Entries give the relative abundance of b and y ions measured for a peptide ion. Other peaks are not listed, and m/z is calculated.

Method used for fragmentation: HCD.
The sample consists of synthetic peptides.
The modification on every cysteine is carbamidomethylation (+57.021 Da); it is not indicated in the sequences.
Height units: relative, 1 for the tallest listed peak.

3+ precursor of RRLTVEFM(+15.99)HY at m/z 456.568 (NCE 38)
- mz 157.108 intensity 0.04 b(2)++
- mz 182.081 intensity 0.14 y(1)
- mz 213.650 intensity 0.01 b(3)++
- mz 264.174 intensity 0.03 b(4)++
- mz 313.210 intensity 0.02 b(2)
- mz 313.708 intensity 0.05 b(5)++
- mz 319.140 intensity 0.17 y(2)
- mz 378.230 intensity 1.00 b(6)++
- mz 451.764 intensity 0.66 b(7)++
- mz 466.175 intensity 0.01 y(3)
- mz 525.282 intensity 0.10 b(8)++
- mz 755.452 intensity 0.09 b(6)
- mz 902.521 intensity 0.07 b(7)

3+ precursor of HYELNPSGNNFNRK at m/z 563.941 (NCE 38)
- mz 147.113 intensity 0.49 y(1)
- mz 301.130 intensity 0.21 b(2)
- mz 303.214 intensity 0.06 y(2)
- mz 430.172 intensity 0.15 b(3)
- mz 543.256 intensity 0.15 b(4)
- mz 564.325 intensity 1.00 y(4)
- mz 657.299 intensity 0.24 b(5)
- mz 678.368 intensity 0.10 y(5)
- mz 792.411 intensity 0.05 y(6)
- mz 849.433 intensity 0.17 y(7)
- mz 936.465 intensity 0.08 y(8)
- mz 1033.517 intensity 0.09 y(9)

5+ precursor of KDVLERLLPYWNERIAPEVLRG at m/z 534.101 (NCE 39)
- mz 222.650 intensity 0.07 y(4)++
- mz 232.140 intensity 0.19 y(2)
- mz 244.129 intensity 0.14 b(2)
- mz 335.698 intensity 0.24 y(6)++
- mz 343.198 intensity 0.06 b(3)
- mz 345.224 intensity 0.82 y(3)
- mz 371.216 intensity 0.18 y(7)++
- mz 427.758 intensity 0.27 y(8)++
- mz 444.293 intensity 1.00 y(4)
- mz 484.300 intensity 0.67 b(8)++
- mz 505.809 intensity 0.12 y(9)++
- mz 532.827 intensity 0.38 b(9)++
- mz 570.330 intensity 0.25 y(10)++
- mz 573.336 intensity 0.50 y(5)
- mz 604.997 intensity 0.23 y(15)+++
- mz 614.358 intensity 0.21 b(10)++
- mz 627.352 intensity 0.78 y(11)++
- mz 666.370 intensity 0.21 b(16)+++
- mz 670.388 intensity 0.38 y(6)
- mz 720.391 intensity 0.31 y(12)++
- mz 741.425 intensity 0.19 y(7)
- mz 828.941 intensity 0.10 b(13)++
- mz 854.509 intensity 0.18 y(8)
- mz 967.594 intensity 0.15 b(8)

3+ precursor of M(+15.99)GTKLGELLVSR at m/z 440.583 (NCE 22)
- mz 175.119 intensity 0.04 y(1)
- mz 181.113 intensity 0.04 y(3)++
- mz 205.064 intensity 0.05 b(2)
- mz 237.655 intensity 0.19 y(4)++
- mz 262.151 intensity 0.27 y(2)
- mz 294.197 intensity 0.10 y(5)++
- mz 361.219 intensity 1.00 y(3)
- mz 367.181 intensity 0.11 b(7)++
- mz 423.723 intensity 0.24 b(8)++
- mz 474.303 intensity 0.68 y(4)
- mz 480.265 intensity 0.12 b(9)++
- mz 507.819 intensity 0.02 y(9)++
- mz 558.343 intensity 0.07 y(10)++
- mz 586.854 intensity 0.25 y(11)++
- mz 587.388 intensity 0.23 y(5)
- mz 733.355 intensity 0.30 b(7)
- mz 773.452 intensity 0.05 y(7)
- mz 846.439 intensity 0.34 b(8)
- mz 959.523 intensity 0.05 b(9)

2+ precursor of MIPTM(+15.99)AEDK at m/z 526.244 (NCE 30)
- mz 147.113 intensity 0.03 y(1)
- mz 245.132 intensity 0.15 b(2)
- mz 262.140 intensity 0.05 y(2)
- mz 404.181 intensity 1.00 y(7)++
- mz 460.723 intensity 0.01 y(8)++
- mz 462.219 intensity 0.03 y(4)
- mz 609.255 intensity 0.07 y(5)
- mz 710.303 intensity 0.10 y(6)
- mz 790.347 intensity 0.01 b(7)
- mz 807.355 intensity 0.82 y(7)
- mz 920.439 intensity 0.02 y(8)

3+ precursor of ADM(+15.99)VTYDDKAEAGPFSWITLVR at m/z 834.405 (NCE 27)
- mz 175.119 intensity 0.22 y(1)
- mz 334.107 intensity 0.73 b(3)
- mz 433.175 intensity 0.12 b(4)
- mz 488.319 intensity 0.25 y(4)
- mz 559.821 intensity 0.43 y(9)++
- mz 588.332 intensity 0.20 y(10)++
- mz 601.403 intensity 0.33 y(5)
- mz 787.482 intensity 0.29 y(6)
- mz 845.452 intensity 0.15 y(15)++
- mz 874.515 intensity 0.44 y(7)
- mz 902.965 intensity 0.31 y(16)++
- mz 984.497 intensity 0.49 y(17)++
- mz 1035.021 intensity 1.00 y(18)++
- mz 1084.555 intensity 0.29 y(19)++
- mz 1118.636 intensity 0.26 y(9)
- mz 1175.657 intensity 0.19 y(10)
- mz 1246.694 intensity 0.17 y(11)
- mz 1383.573 intensity 0.17 b(13)